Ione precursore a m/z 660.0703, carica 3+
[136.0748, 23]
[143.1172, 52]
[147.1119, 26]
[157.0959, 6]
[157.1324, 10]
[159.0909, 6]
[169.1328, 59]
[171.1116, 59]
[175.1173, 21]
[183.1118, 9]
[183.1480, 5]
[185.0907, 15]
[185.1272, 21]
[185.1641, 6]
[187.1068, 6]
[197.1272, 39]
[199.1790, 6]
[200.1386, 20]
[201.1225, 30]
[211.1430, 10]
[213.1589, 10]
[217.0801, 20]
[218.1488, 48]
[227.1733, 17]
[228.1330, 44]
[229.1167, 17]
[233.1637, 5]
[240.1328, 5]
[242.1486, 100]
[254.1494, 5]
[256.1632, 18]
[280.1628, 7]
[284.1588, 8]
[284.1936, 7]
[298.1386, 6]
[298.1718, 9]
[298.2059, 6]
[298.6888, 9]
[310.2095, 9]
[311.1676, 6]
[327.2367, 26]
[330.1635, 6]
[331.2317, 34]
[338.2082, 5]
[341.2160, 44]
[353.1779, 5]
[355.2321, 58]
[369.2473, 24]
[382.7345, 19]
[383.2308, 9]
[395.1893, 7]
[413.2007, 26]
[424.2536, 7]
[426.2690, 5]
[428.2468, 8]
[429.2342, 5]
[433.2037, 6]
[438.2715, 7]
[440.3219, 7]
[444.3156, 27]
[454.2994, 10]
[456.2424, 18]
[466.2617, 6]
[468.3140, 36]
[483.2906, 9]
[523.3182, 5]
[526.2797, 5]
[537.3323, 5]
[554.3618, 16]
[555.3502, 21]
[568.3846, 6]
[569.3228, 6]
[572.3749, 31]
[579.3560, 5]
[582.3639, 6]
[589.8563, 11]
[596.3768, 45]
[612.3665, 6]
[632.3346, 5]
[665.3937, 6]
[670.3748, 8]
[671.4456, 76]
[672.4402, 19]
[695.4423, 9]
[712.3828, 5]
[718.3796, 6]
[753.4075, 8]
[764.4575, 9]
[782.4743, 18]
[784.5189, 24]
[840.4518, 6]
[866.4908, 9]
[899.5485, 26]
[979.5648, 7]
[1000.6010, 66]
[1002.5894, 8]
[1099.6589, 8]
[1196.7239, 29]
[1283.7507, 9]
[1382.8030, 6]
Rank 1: VAALLQVSPVTDIVQILAK (prob. 0.99)
Theoretical neutral mass: 1977.1874 Da
Error: +0.8 ppm
Explained intensity: 80%
Cleavages seen: 17 of 18
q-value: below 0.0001
Source protein: Uncharacterized protein (PTTT1_LOCUS10782, A0A8J9T137)
Protein positions: 17-35
Protein's organism: Phaeodactylum tricornutum
Order taken from the database: V1-A2
Peak labels: 242.1486 -> b3, 671.4456 -> y6, 1000.6010 -> y9, 169.1328 -> internal-PV-28, 171.1116 -> b2, 355.2321 -> b4, 143.1172 -> a2, 218.1488 -> y2, 596.3768 -> b6, 228.1330 -> internal-QV, 341.2160 -> internal-LQV, 197.1272 -> internal-PV, 468.3140 -> b5, 331.2317 -> y3, 572.3749 -> y5, 201.1225 -> y2-17, 1196.7239 -> y11, 444.3156 -> y4, 327.2367 -> a4, 899.5485 -> y8, 413.2007 -> internal-PVTD, 147.1119 -> y1, 784.5189 -> y7, 369.2473 -> internal-AALL, 555.3502 -> y5-17, 185.1272 -> internal-AL, 200.1386 -> y2-18, 217.0801 -> internal-TD, 256.1632 -> internal-AAL, 456.2424 -> internal-DIVQ, 782.4743 -> b8, 229.1167 -> internal-DI, 227.1733 -> internal-LL, 185.0907 -> internal-SP, 589.8563 -> y11-18^2, 454.2994 -> internal-LLQV, 157.1324 -> internal-AL-28, 213.1589 -> internal-IV, 1283.7507 -> y12, 764.4575 -> b8-18, 695.4423 -> b7, 298.1718 -> internal-PVT, 284.1588 -> internal-VSP, 1099.6589 -> y10, 428.2468 -> internal-LQVS, 280.1628 -> internal-PVT-18, 440.3219 -> a5, 199.1790 -> internal-LL-28, 187.1068 -> internal-VS, 185.1641 -> internal-IV-28, 1382.8030 -> y13, 157.0959 -> internal-SP-28, 330.1635 -> internal-TDI, 426.2690 -> internal-ALLQ, 429.2342 -> internal-VTDI

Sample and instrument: The sample is from Phaeodactylum tricornutum. Conditions of this sample: material: cells. Peptides were generated by digestion with trypsin. Acquisition instrument: Q Exactive Plus.